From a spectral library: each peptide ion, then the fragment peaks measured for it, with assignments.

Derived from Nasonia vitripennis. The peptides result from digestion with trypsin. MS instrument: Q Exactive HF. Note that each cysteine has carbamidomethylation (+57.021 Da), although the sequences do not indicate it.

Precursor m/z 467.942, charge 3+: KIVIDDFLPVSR
mz[101.0709]=6
mz[102.0547]=4
mz[110.0708]=6
mz[120.0806]=95 = imm. F
mz[129.1022]=39
mz[130.0646]=13
mz[130.0855]=16
mz[136.0752]=20
mz[143.1174]=13
mz[147.1123]=24
mz[159.0905]=5
mz[169.1327]=15
mz[171.1122]=14
mz[173.1276]=6
mz[175.1182]=15 = y1
mz[183.1128]=4
mz[187.1438]=77
mz[197.1275]=7
mz[199.1799]=26
mz[201.1228]=4
mz[215.1380]=17
mz[227.1745]=4
mz[229.6390]=30 = y4^2
mz[233.1640]=4
mz[235.1071]=13
mz[244.1642]=4
mz[245.1236]=4 = y2-NH3
mz[248.1604]=4
mz[260.1949]=5
mz[262.1496]=5 = y2
mz[361.2178]=14 = y3
mz[391.2332]=4
mz[393.1315]=3
mz[441.2440]=4 = y4-NH3
mz[458.2709]=100 = y4
mz[491.2084]=4 = int IDDF
mz[499.2166]=4
mz[530.2345]=11
mz[561.2798]=5
mz[572.2725]=15
mz[585.2760]=6
mz[585.7773]=6
mz[594.2823]=18
mz[650.8202]=4
mz[651.3164]=15
mz[684.3896]=23 = b6
mz[707.3780]=13
mz[764.3976]=11
mz[803.4503]=4
mz[820.4568]=12
mz[821.4203]=33
mz[831.4633]=20 = b7
mz[832.4553]=5
Probability: 0.99

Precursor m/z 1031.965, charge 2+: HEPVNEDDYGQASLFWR
mz[166.0605]=4
mz[169.1335]=6 = int PV-CO
mz[175.1184]=12 = y1
mz[194.0914]=5
mz[197.1281]=5 = int PV
mz[204.0859]=4
mz[221.1029]=9
mz[239.1134]=33 = a2
mz[244.0919]=5 = int NE
mz[246.1551]=5
mz[249.0977]=28 = b2-H2O
mz[251.1498]=17
mz[267.1080]=100 = b2
mz[311.1703]=5 = int PVN
mz[361.1976]=6 = y2
mz[366.1765]=18
mz[444.1490]=6
mz[458.2389]=5
mz[463.2258]=6 = b4
mz[501.2434]=4
mz[508.2675]=8 = y3
mz[529.2374]=12
mz[545.2673]=5
mz[670.2689]=5 = int PVNEDD
mz[701.4188]=28
mz[708.3817]=7 = y5
mz[729.3890]=5
mz[739.3748]=15
mz[772.4532]=14
mz[779.4214]=9 = y6
mz[883.9976]=4
mz[898.9064]=16 = y15^2
mz[907.4745]=4 = y7
mz[951.4564]=12
mz[964.4979]=15 = y8
mz[999.5967]=5
mz[1001.0463]=9
mz[1013.4950]=8
mz[1014.4703]=9
mz[1022.9813]=6
mz[1023.4584]=8 = precursor-NH3^2
mz[1054.5536]=11
mz[1071.5579]=8
mz[1072.0437]=9
mz[1075.5605]=6
mz[1127.5604]=23 = y9
mz[1177.5975]=7
mz[1178.0885]=11
mz[1229.6786]=7
mz[1240.6085]=4
mz[1242.5906]=15 = y10
mz[1277.6238]=7
mz[1282.6538]=7
mz[1344.6978]=13
mz[1357.6158]=13 = y11
mz[1364.6819]=4
mz[1456.6960]=7
mz[1457.7305]=9
mz[1486.6616]=9 = y12
mz[1586.8351]=5
mz[1600.6989]=17 = y13
mz[1779.8047]=6 = y15-NH3
mz[1796.8296]=96 = y15
mz[1798.7905]=31
Probability: 0.99